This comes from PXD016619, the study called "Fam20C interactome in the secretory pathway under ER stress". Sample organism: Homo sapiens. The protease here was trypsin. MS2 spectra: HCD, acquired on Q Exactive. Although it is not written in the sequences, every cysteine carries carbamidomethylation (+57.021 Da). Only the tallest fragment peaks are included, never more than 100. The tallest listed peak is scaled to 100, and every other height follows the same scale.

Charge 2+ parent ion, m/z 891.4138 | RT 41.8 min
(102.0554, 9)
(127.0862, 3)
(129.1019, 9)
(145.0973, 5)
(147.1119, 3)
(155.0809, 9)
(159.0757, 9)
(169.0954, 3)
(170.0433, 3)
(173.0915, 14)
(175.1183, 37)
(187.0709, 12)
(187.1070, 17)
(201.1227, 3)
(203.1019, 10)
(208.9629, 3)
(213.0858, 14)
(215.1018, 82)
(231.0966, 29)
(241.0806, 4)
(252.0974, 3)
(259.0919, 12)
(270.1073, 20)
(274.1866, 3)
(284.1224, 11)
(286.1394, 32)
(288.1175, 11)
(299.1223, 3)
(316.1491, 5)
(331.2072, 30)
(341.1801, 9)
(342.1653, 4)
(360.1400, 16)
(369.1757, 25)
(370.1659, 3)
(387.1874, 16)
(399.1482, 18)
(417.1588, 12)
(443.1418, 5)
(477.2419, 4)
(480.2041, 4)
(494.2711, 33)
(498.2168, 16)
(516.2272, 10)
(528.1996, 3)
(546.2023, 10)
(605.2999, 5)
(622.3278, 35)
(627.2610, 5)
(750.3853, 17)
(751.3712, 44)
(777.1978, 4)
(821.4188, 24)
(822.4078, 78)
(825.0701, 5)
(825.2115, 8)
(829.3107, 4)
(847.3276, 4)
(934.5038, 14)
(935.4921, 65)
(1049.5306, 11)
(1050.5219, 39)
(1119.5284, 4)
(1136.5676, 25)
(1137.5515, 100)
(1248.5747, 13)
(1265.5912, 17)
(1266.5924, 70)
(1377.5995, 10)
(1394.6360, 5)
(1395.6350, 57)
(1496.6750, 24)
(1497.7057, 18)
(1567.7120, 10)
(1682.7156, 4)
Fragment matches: 175.1183 y1; 274.1866 y2; 331.2072 y3; 494.2711 y4; 622.3278 y5; 751.3712 y6; 822.4078 y7; 935.4921 y8; 1050.5219 y9; 1137.5515 y10; 1266.5924 y11; 1395.6350 y12; 1496.6750 y13; 1567.7120 y14; 215.1018 b2; 286.1394 b3; 387.1874 b4; 516.2272 b5; 847.3276 b8; 477.2419 y4-17; 605.2999 y5-17; 1248.5747 y11-18; 369.1757 b4-18; 498.2168 b5-18; 627.2610 b6-18; 829.3107 b8-18; 187.1070 a2; 145.0973 AT-28 internal; 155.0809 AT-18 internal; 159.0757 DA-28 internal; 173.0915 AT internal; 187.0709 DA internal; 203.1019 TE-28 internal; 213.0858 TE-18 internal; 231.0966 TE internal; 241.0806 EE-18 internal; 259.0919 EE internal; 270.1073 DAT-18 internal; 288.1175 DAT internal; 316.1491 SDL internal; 360.1400 TEE internal; 417.1588 DATE internal; 102.0554 immonium E
ID: VDATEESDLAQ[+0.9840]QYGVR
Confidence: 0.98
Modifications: deamidation on Q11
Chemical formula: C74H116N20O31
Share of listed intensity explained: 80%
Species: Homo sapiens
Order not shown by the fragments: V1-D2